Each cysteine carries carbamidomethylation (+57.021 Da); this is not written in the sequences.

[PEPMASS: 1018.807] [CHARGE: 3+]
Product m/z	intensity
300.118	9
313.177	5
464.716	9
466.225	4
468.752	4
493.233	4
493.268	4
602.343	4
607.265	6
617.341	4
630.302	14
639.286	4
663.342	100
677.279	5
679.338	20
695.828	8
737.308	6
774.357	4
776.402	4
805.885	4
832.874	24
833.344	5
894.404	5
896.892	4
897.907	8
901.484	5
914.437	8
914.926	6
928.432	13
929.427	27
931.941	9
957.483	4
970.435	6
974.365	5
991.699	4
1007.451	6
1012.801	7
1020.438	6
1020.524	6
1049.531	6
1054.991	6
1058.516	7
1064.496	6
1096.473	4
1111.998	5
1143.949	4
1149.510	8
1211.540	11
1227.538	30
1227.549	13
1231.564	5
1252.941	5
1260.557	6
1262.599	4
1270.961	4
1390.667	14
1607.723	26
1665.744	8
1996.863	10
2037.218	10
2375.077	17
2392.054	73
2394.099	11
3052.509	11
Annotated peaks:
- y6, 630.302
- y8, 774.357
- y10, 928.432
- y10++, 464.716
- y13, 1227.538
- y17, 1607.723
- y18++, 832.874
- y19++, 896.892
- y20++, 970.435
- y21, 1996.863
- y25, 2392.054
- y27++, 1260.557
- b8, 663.342
- b9, 776.402
- b12, 1058.516
- b14, 1262.599
- b15, 1390.667
- y12-H2O, 1096.473
- y25-NH3, 2375.077
- prec-H2O+++, 1012.801
- int(GEP(ox)), 300.118
Peptide call: GLP(ox)GPPGAP(ox)GPQGFQGPPGEP(ox)GEPGGSGPM(ox)GPR
Est. probability: 0.10
Lower-ranked matches: GLPGPP(ox)GAP(ox)GPQGFQGPPGEP(ox)GEPGGSGPM(ox)GPR - 0.10; GLP(ox)GPPGAP(ox)GPQGFQGPPGEP(ox)GEPGGSGP(ox)MGPR - 0.05; GLP(ox)GPPGAP(ox)GPQGFQGPPGEP(ox)GEPGGSGPMGP(ox)R - 0.05

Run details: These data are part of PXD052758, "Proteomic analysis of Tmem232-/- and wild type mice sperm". The material is from Mus musculus. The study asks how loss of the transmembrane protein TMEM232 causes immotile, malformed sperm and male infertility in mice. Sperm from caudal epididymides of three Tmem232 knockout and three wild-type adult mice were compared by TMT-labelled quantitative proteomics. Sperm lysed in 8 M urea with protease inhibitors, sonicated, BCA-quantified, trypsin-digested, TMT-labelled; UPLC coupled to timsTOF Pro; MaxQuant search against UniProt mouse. Experimental condition: material: sperm from caudal epididymis; time: 8 weeks old; multiplexed genotypes: Tmem232 knockout and wild type. Digestion enzyme: trypsin. Tandem mass spectra were obtained on timsTOF Pro. Note that fragments of known charge are reported as if singly charged.